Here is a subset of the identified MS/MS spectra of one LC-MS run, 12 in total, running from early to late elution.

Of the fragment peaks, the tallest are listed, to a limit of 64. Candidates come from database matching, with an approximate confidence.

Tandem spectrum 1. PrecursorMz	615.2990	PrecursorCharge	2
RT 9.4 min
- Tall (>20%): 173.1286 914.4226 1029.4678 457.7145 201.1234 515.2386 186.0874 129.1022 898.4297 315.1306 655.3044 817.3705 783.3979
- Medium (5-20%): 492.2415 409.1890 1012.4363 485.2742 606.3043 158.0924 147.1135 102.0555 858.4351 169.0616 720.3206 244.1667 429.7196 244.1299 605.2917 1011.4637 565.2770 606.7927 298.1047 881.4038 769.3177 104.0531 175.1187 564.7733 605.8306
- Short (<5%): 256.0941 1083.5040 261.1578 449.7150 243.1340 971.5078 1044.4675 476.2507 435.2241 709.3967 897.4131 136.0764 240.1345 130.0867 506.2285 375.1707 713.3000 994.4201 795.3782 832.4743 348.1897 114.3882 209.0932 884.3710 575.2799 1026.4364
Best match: TVMDKYGSSNK
Estimated confidence: 99%
Modified residues: none
Chemical formula: C51H84N14O19S
Precursor error: +6.2 ppm
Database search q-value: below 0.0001
Protein match: DUF2853 domain-containing protein (Celly_2687, F0RAE1)
Position in protein: 81-91
Peak labels: y1 +K at 147.11 | y2 +N at 261.16 | y3 +S at 348.19 | y4 +S at 435.22 | y5 +G at 492.24 | y6 +Y at 655.30 | y7 +K at 783.40 | y8 +D at 898.43 | y8++ at 449.72 | y9 +M at 1029.47 | y9++ at 515.24 | y10++ +V at 564.77 | b2 +TV at 201.12 | b5 +MDK at 575.28 | b7 +YG at 795.38 | y1-H2O at 129.10 | y1-NH3 at 130.09 | y2-NH3 at 244.13 | y8-NH3 at 881.40 | y9-H2O at 1011.46 | y9-NH3 at 1012.44 | y9-H2O++ at 506.23 | a2 at 173.13 | prec-NH3++ at 606.79 | internal MDK at 375.17 | imm(M) at 104.05 | imm(Y) at 136.08 | y10++ iso1 at 565.28

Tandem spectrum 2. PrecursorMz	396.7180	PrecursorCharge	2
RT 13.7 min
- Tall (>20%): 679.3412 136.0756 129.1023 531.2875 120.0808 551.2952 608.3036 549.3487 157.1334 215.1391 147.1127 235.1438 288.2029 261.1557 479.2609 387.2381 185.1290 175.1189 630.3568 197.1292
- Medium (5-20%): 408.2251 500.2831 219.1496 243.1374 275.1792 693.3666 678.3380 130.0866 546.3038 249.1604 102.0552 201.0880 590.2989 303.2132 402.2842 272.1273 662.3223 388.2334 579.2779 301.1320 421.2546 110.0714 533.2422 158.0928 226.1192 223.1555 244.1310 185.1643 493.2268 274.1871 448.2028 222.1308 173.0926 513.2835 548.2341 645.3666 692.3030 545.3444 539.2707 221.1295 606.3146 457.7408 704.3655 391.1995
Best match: IAEAFNK
Estimated confidence: 99%
Modified residues: none
Chemical formula: C36H57N9O11
Precursor error: +4.7 ppm
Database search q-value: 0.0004
Protein match: Urocanate hydratase (hutU, F0RD00)
Position in protein: 515-521
Peak labels: y1 +K at 147.11 | y2 +N at 261.16 | y3 +F at 408.23 | y4 +A at 479.26 | y5 +E at 608.30 | y6 +A at 679.34 | b2 +IA at 185.13 | y1-H2O at 129.10 | y1-NH3 at 130.09 | y2-NH3 at 244.13 | y3-NH3 at 391.20 | y5-H2O at 590.30 | a2 at 157.13 | imm(E) at 102.06 | imm(F) at 120.08

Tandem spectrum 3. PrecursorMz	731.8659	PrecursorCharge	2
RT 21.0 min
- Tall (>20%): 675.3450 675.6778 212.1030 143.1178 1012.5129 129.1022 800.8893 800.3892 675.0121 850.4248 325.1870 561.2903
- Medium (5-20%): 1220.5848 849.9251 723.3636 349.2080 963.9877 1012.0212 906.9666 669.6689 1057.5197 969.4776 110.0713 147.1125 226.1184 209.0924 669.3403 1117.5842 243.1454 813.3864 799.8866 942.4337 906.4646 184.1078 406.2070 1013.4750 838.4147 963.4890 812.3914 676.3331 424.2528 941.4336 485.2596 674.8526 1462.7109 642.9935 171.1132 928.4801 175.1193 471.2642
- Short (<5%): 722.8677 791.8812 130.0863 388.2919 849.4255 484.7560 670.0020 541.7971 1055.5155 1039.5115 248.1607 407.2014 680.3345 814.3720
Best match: NKYEYDFDLKK
Estimated confidence: 90%
Modified residues: none
Chemical formula: C68H99N15O21
Precursor error: +2.2 ppm
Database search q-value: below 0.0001
Protein match: Inorganic pyrophosphatase (ppa, F0RD79)
Position in protein: 21-31
Peak labels: y1 +K at 147.11 | y3 +LK at 388.29 | y7 at 928.48 | y8 +E at 1057.52 | y9 +Y at 1220.58 | b2 +NK at 243.15 | b3 +Y at 406.21 | y1-H2O at 129.10 | y1-NH3 at 130.09 | y8-H2O at 1039.51 | b2-NH3 at 226.12 | prec-H2O++ at 722.87
Apparently also in the isolation window: GIPNIVHGVNHLEHNPDTTK (3+, m/z 731.38): b2 at 171.11 | y2 at 248.16 | y3 at 349.21 | y5 at 561.29 | y7 at 812.39 | y8 at 941.43

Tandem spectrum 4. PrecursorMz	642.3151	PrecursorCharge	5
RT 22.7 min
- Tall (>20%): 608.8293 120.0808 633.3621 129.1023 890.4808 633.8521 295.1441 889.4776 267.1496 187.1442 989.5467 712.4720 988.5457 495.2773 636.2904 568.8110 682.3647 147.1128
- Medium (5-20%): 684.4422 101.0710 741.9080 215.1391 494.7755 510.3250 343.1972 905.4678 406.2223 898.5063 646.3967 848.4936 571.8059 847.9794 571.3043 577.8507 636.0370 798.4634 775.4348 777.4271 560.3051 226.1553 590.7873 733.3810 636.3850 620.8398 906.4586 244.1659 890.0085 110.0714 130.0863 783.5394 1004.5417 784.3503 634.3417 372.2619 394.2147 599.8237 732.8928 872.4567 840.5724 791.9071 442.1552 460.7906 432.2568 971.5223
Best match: TIQPNDDVNKSQSSNDTFPTGMHIAAYKK
Estimated confidence: 90%
Modified residues: none
Chemical formula: C137H215N39O48S
Precursor error: +2.8 ppm
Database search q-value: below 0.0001
Protein match: Fumarate hydratase class II (fumC, F0RAG1)
Position in protein: 128-156
Peak labels: y1 +K at 147.11 | y10++ at 560.31 | y11++ +P at 608.83 | y11+++ at 406.22 | y12++ +F at 682.36 | y13++ +T at 732.89 | b2 +TI at 215.14 | b3 +Q at 343.20 | b7 at 784.35 | y1-H2O at 129.10 | y1-NH3 at 130.09 | y11-H2O++ at 599.82 | a2 at 187.14 | internal PNDD at 442.16 | imm(Q) at 101.07 | imm(H) at 110.07 | imm(F) at 120.08

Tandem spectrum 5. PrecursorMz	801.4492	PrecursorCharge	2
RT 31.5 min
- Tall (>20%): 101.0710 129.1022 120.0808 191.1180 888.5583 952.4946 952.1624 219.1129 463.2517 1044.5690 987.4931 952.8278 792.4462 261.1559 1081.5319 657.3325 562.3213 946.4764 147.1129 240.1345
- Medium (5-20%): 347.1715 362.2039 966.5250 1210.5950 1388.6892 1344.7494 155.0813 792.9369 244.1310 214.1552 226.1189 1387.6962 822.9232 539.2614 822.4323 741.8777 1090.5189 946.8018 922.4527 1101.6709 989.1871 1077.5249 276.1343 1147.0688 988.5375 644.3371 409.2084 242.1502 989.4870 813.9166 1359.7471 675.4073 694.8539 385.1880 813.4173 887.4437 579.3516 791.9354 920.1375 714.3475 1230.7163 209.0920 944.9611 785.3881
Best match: EKNENVPIVFLTAK
Estimated confidence: 90%
Modified residues: none
Chemical formula: C73H120N18O22
Precursor error: +0.9 ppm
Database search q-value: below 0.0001
Protein match: Two component transcriptional regulator, winged helix family (Celly_3283, F0RF83)
Position in protein: 73-86
Peak labels: y1 +K at 147.11 | y5 at 579.35 | y8 +PIV at 888.56 | y10 +NV at 1101.67 | y11 +E at 1230.72 | y12 +N at 1344.75 | b6 at 714.35 | y1-H2O at 129.10 | y5-NH3 at 562.32 | b2-H2O at 240.13 | prec-H2O++ at 792.45 | prec-NH3++ at 792.94 | imm(F) at 120.08
Apparently also in the isolation window: AFQPGFTLGERAETIDKQEDGSFIVTTNK (4+, m/z 800.66): b2 at 219.11 | y2 at 261.16 | b3 at 347.17 | y3 at 362.20 | y4 at 463.25 | y6 at 675.41 | y9 at 966.53 | y11 at 1210.60

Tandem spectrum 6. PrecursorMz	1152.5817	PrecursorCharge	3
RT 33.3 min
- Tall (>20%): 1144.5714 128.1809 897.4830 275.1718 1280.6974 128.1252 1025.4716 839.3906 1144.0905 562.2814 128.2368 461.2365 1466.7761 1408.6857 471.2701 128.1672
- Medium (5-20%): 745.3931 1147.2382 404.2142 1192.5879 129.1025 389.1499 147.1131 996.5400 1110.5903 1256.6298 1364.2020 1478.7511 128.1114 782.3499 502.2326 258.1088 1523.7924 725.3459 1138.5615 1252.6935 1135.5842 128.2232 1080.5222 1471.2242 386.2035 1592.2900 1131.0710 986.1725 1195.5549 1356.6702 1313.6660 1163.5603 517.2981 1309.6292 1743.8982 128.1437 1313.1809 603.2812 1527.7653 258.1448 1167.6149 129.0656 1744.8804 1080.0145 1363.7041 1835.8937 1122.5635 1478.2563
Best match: GAEMITQTIKPNVAIVTDVC[+71.0371]HDTTTPMIEQK
Estimated confidence: 90%
Protein match: Cellulase (Celly_0304, F0RHN0)
Position in protein: 223-253
Peak labels: y1 +K at 147.11 | y2 +Q at 275.17 | y3 +E at 404.21 | y4 +I at 517.30 | y6 +PM at 745.39 | y10 at 1163.56 | b2 +GA at 129.07 | b3 +E at 258.11 | b4 +M at 389.15 | b5 +I at 502.23 | b6 +T at 603.28 | y1-H2O at 129.10 | y2-NH3 at 258.14 | y3-H2O at 386.20
Apparently also in the isolation window: NSIRPTLDVNGIWGGYTGEGAK (2+, m/z 1153.08): y5 at 461.24 | b4 at 471.27 | y6 at 562.28 | y7 at 725.35 | y9 at 839.39 | b8 at 897.48 | y10 at 1025.47 | b10 at 1110.59 | y11 at 1138.56 | b11 at 1167.61 | b12 at 1280.70 | y14 at 1408.69 | b13 at 1466.78 | b14 at 1523.79

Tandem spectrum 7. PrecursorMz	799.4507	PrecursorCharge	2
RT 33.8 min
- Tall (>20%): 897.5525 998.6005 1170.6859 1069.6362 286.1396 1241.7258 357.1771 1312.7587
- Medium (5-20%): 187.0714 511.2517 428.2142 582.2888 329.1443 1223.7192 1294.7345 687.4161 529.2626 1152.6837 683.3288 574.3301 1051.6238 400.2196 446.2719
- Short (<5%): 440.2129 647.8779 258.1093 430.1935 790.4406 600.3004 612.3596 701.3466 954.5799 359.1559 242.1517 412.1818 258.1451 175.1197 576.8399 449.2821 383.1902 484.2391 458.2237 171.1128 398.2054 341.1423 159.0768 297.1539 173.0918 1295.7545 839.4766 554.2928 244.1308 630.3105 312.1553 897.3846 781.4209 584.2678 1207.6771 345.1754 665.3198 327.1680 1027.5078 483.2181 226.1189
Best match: DAVAATATPILQGITR
Estimated confidence: 99%
Modified residues: none
Chemical formula: C69H120N20O23
Precursor error: +2.1 ppm
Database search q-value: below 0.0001
Protein match: DNA-directed RNA polymerase subunit beta' (rpoC, F0RA29)
Position in protein: 1339-1354
Peak labels: y1 +R at 175.12 | y4 +GIT at 446.27 | y5 +Q at 574.33 | y6 +L at 687.42 | y8 +PI at 897.55 | y8++ at 449.28 | y9 +T at 998.60 | y10 +A at 1069.64 | y11 +T at 1170.69 | y12 +A at 1241.73 | y13 +A at 1312.76 | b2 +DA at 187.07 | b3 +V at 286.14 | b4 +A at 357.18 | b5 +A at 428.21 | b6 +T at 529.26 | b7 +A at 600.30 | b8 +T at 701.35 | y10-H2O at 1051.62 | y11-H2O at 1152.68 | y11-H2O++ at 576.84 | y12-H2O at 1223.72 | y12-H2O++ at 612.36 | y13-H2O++ at 647.88 | b6-H2O at 511.25 | b7-H2O at 582.29 | a2 at 159.08 | a3 at 258.15 | a5 at 400.22 | prec-H2O++ at 790.44 | internal AV at 171.11 | internal AT at 173.09 | internal AAT-H2O at 226.12 | internal LQ at 242.15 | internal AAT at 244.13 | internal ATAT at 345.18

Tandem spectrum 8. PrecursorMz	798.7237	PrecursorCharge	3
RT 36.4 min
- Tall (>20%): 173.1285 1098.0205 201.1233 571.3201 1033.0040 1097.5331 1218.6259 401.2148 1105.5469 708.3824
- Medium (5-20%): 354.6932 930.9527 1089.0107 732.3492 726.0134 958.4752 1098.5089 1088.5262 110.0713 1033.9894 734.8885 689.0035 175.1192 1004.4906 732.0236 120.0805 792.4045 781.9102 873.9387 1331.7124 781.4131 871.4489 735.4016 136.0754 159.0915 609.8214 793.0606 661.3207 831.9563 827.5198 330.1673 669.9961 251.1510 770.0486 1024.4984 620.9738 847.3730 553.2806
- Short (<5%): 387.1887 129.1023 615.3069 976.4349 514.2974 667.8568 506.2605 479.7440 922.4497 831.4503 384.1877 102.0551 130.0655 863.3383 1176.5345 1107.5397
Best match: SLEGFNYDHILFSYHGIPER
Estimated confidence: 99%
Modified residues: none
Chemical formula: C111H156N28O32
Precursor error: +2.2 ppm
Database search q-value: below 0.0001
Protein match: Ferrochelatase (hemH, F0R9N5)
Position in protein: 174-193
Peak labels: y1 +R at 175.12 | y3 +PE at 401.21 | y4 +I at 514.30 | y5 +G at 571.32 | y6 +H at 708.38 | y6++ at 354.69 | y7 +Y at 871.45 | y8 +S at 958.48 | y8++ at 479.74 | y9 +F at 1105.55 | y9++ at 553.28 | y10 +L at 1218.63 | y10++ at 609.82 | y11 +I at 1331.71 | y12++ +H at 734.89 | y13++ +D at 792.40 | y14++ +Y at 873.94 | y15++ +N at 930.95 | y16++ +F at 1004.49 | y17++ +G at 1033.00 | y17+++ at 689.00 | y18++ +E at 1097.53 | y18+++ at 732.02 | b2 +SL at 201.12 | b3 +E at 330.17 | b4 +G at 387.19 | b10 at 1176.53 | y3-NH3 at 384.19 | y9-NH3 at 1088.53 | y15-NH3++ at 922.45 | y17-NH3++ at 1024.50 | y18-NH3++ at 1089.01 | a2 at 173.13 | internal HI at 251.15 | imm(E) at 102.06 | imm(H) at 110.07 | imm(F) at 120.08 | imm(Y) at 136.08

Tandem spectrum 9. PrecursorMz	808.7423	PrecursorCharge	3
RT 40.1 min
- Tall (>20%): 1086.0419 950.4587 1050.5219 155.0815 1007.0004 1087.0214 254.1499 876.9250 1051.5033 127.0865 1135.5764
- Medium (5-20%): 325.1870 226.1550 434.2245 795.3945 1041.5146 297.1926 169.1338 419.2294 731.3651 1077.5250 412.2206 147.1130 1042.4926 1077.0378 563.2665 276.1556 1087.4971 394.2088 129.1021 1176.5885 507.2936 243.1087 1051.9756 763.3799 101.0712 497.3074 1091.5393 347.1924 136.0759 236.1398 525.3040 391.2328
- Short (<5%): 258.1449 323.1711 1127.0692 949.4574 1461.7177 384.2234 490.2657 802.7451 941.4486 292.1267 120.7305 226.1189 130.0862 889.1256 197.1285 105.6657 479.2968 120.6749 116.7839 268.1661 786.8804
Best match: GPVASIFYQGLDRAGESIESAEK
Estimated confidence: 99%
Modified residues: none
Chemical formula: C106H166N28O37
Precursor error: +3.4 ppm
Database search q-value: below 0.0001
Protein match: MotA/TolQ/ExbB proton channel (Celly_1826, F0RC15)
Position in protein: 111-133
Peak labels: y1 +K at 147.11 | y2 +E at 276.16 | y3 +A at 347.19 | y4 +S at 434.22 | y5 +E at 563.27 | y7 +SI at 763.38 | y9 +GE at 949.46 | y11 +RA at 1176.59 | y14 +GLD at 1461.72 | y14++ at 731.37 | y15++ +Q at 795.39 | y16++ +Y at 876.93 | y17++ +F at 950.46 | y18++ +I at 1007.00 | y19++ +S at 1050.52 | y20++ +A at 1086.04 | y21++ +V at 1135.58 | b2 +GP at 155.08 | b3 +V at 254.15 | b4 +A at 325.19 | b5 +S at 412.22 | b6 +I at 525.30 | y1-H2O at 129.10 | y1-NH3 at 130.09 | y2-H2O at 258.14 | y15-NH3++ at 786.88 | y17-H2O++ at 941.45 | y19-H2O++ at 1041.51 | y20-H2O++ at 1077.04 | y20-NH3++ at 1077.53 | b3-H2O at 236.14 | b5-H2O at 394.21 | b6-H2O at 507.29 | a2 at 127.09 | a3 at 226.16 | a4 at 297.19 | a5 at 384.22 | a6 at 497.31 | prec-H2O+++ at 802.75 | internal PV-CO at 169.13 | internal PV at 197.13 | internal PVA at 268.17 | internal ASIF at 419.23 | imm(Q) at 101.07 | imm(Y) at 136.08

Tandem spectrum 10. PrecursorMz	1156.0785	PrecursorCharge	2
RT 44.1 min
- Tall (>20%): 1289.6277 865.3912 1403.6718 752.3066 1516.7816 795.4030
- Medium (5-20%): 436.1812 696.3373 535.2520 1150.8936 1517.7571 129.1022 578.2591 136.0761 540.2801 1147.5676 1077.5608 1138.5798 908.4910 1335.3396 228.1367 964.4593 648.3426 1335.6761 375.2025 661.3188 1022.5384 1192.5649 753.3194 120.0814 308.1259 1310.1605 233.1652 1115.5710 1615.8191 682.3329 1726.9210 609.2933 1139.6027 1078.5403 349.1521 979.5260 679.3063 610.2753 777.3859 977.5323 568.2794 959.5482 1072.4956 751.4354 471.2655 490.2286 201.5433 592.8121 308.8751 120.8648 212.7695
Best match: FISGYQVLNPDLVIC[+71.0371]NMDAK
Estimated confidence: 90%
Protein match: DNA-directed RNA polymerase subunit alpha (rpoA, F0RF18)
Position in protein: 118-137
Peak labels: y5 at 578.26 | y6 +C[+71.0371] at 752.31 | y7 +I at 865.39 | y8 +V at 964.46 | y10 +DL at 1192.56 | y11 +P at 1289.63 | y12 +N at 1403.67 | y14 +VL at 1615.82 | b5 at 568.28 | b6 +Q at 696.34 | b7 +V at 795.40 | b8 +L at 908.49 | b9 +N at 1022.54 | y1-H2O at 129.10 | b6-NH3 at 679.31 | b7-H2O at 777.39 | a2 at 233.17 | a5 at 540.28 | prec-NH3++ at 1147.57 | internal QV at 228.14 | internal SGY at 308.13 | internal GYQ at 349.15 | internal SGYQ at 436.18 | imm(F) at 120.08 | imm(Y) at 136.08

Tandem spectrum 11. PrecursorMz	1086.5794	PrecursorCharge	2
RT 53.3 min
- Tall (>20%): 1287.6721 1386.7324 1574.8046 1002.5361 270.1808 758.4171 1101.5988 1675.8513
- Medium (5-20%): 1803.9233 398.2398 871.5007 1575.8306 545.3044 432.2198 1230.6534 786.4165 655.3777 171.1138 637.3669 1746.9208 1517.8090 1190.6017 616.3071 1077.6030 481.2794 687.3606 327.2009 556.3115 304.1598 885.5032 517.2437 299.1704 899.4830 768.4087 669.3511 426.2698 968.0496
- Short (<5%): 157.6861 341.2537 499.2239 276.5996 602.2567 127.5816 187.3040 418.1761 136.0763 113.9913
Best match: VAVVGATGMVGEVMLNVLQER
Estimated confidence: 99%
Modified residues: none
Chemical formula: C93H162N26O29S2
Precursor error: +0.0 ppm
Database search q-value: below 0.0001
Protein match: Aspartate-semialdehyde dehydrogenase (asd, F0RG43)
Position in protein: 3-23
Peak labels: y2 +ER at 304.16 | y3 +Q at 432.22 | y4 +L at 545.30 | y6 +NV at 758.42 | y7 +L at 871.50 | y8 +M at 1002.54 | y9 +V at 1101.60 | y10 +E at 1230.65 | y11 +G at 1287.67 | y12 +V at 1386.73 | y14 +GM at 1574.80 | y15 +T at 1675.85 | y17 +GA at 1803.92 | b2 +VA at 171.11 | b3 +V at 270.18 | b5 +VG at 426.27 | b8 +ATG at 655.38 | b9 +M at 786.42 | b8-H2O at 637.37 | b9-H2O at 768.41 | internal LNV at 327.20

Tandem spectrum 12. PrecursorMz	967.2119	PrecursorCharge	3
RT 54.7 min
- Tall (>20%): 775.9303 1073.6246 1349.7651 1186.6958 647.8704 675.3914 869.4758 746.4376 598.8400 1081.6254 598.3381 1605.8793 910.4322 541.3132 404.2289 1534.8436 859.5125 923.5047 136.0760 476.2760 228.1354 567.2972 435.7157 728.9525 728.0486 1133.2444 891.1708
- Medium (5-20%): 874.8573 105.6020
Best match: LDGIKDNIVLNVANAYLDVLAAKESLK
Estimated confidence: 90%
Modified residues: none
Chemical formula: C130H219N33O41
Precursor error: +2.5 ppm
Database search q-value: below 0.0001
Protein match: Outer membrane efflux protein (Celly_1894, F0RCM0)
Position in protein: 128-154
Peak labels: y4 at 476.28 | y6 +AK at 675.39 | y7 +A at 746.44 | y8 +L at 859.51 | y10 +DV at 1073.62 | y11 +L at 1186.70 | y12 +Y at 1349.77 | y14 +NA at 1534.84 | y15 +A at 1605.88 | y25+++ at 891.17 | b8 at 869.48 | b10 +VL at 1081.63 | b10++ at 541.31 | b11++ +N at 598.34 | b12++ +V at 647.87 | b15++ +ANA at 775.93 | internal NI at 228.14 | imm(Y) at 136.08 | b11++ iso1 at 598.84

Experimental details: The study's record names Cellulophaga lytica and Pseudosulfitobacter pseudonitzschiae. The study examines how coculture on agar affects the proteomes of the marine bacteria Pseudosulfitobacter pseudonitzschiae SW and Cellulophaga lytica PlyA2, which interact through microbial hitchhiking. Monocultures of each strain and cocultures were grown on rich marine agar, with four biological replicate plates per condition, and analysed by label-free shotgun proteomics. Recorded for this sample: material: cells from agar colonies; medium: RMAR agar (1.2% agar). Digestion of the proteins employed trypsin. Tandem mass spectra were obtained on Orbitrap Exploris 480 by means of HCD fragmentation.